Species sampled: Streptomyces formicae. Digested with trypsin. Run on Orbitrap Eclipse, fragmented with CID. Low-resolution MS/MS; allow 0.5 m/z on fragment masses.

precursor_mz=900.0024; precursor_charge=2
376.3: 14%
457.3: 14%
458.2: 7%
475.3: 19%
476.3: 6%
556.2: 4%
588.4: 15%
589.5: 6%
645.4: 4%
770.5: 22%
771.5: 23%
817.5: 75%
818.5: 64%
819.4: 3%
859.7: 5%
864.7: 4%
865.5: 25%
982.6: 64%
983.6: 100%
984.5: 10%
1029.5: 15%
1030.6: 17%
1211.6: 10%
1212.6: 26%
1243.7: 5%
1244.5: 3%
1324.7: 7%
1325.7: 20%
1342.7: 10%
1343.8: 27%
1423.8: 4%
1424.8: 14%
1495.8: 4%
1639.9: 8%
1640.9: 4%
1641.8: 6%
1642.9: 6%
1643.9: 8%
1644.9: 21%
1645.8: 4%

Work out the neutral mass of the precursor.
With 1.00728 as the proton mass, (m/z − 1.00728) × 2 = 1797.990 Da.

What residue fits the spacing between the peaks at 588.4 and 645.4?
Between the peaks lies a gap of 57.0, matching glycine (G), for which the residue mass is 57.0.

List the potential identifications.
(+304.21)-AVIGGDPDTIVPGQR [99%]

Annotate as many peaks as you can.
376.3: b1 | 457.3: y4 | 475.3: b2 | 476.3: b2 isotope | 556.2: y5 | 588.4: b3 | 589.5: b3 isotope | 645.4: b4 | 770.5: y7 | 817.5: b6 | 982.6: y9 | 1029.5: b8 | 1211.6: y12 | 1243.7: b10 | 1244.5: b10 isotope | 1342.7: b11 | 1423.8: y14

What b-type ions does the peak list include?
b1, b2, b3, b4, b6, b8, b10 and b11.